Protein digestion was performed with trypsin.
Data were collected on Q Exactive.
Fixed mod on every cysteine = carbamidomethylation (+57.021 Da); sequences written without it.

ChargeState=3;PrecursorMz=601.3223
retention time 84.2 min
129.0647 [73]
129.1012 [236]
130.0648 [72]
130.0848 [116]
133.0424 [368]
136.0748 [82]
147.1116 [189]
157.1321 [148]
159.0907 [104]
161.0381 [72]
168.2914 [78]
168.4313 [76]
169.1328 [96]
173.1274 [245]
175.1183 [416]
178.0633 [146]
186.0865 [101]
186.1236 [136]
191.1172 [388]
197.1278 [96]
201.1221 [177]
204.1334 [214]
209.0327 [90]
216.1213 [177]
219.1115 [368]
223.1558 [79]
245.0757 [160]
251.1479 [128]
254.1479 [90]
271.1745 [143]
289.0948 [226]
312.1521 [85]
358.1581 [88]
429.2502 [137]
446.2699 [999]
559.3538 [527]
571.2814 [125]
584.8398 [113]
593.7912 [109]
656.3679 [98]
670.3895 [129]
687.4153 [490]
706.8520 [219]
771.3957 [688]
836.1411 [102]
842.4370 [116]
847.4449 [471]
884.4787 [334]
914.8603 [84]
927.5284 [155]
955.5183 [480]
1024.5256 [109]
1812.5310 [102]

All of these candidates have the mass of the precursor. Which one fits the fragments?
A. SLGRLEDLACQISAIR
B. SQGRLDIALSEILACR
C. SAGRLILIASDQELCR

Selected: A, SLGRLEDLACQISAIR.

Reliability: 99%
Peaks accounted for:
- 175.1183: y1
- 446.2699: y4
- 559.3538: y5
- 687.4153: y6
- 847.4449: y7
- 201.1221: b2
- 656.3679: b6
- 771.3957: b7
- 884.4787: b8
- 955.5183: b9
- 271.1745: y2-NH3
- 670.3895: y6-NH3
- 173.1274: a2
- 245.0757: internal ED
- 289.0948: internal CQ
- 358.1581: internal LED
- 133.0424: imm(C(cam))